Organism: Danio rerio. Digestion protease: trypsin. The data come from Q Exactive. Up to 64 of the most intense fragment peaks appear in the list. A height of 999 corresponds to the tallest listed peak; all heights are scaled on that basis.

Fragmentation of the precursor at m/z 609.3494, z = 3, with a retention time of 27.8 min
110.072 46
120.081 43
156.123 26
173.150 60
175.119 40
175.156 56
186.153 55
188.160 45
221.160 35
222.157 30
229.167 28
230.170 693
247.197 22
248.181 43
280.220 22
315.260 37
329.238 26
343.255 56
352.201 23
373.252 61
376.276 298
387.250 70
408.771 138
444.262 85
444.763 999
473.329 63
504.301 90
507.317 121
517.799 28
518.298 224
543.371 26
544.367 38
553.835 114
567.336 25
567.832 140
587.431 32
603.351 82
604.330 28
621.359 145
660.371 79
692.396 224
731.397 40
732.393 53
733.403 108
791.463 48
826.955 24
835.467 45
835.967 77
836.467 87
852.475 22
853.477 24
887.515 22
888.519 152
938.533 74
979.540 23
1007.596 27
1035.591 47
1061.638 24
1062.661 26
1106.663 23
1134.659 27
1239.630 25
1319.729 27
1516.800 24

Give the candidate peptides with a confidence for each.
  (+229.16)-K(+229.16)GEDFVANMK(+229.16) (secure, 99%)

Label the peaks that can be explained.
120.081 F immonium; 230.170 whole tag; 376.276 y(1)+; 387.250 b(3)++; 444.763 b(4)++; 507.317 y(2)+; 518.298 b(5)++; 567.832 b(6)++; 587.431 b(1)+; 603.351 b(7)++; 604.330 y(3)-NH3+; 621.359 y(3)+; 660.371 b(8)++; 692.396 y(4)+; 791.463 y(5)+; 888.519 b(4)+; 938.533 y(6)+; 1007.596 a(5)+; 1035.591 b(5)+; 1106.663 a(6)+; 1134.659 b(6)+; 1239.630 y(9)+; 1319.729 b(8)+

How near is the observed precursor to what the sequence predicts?
Theoretical m/z 609.3532; mass error -6.2 ppm.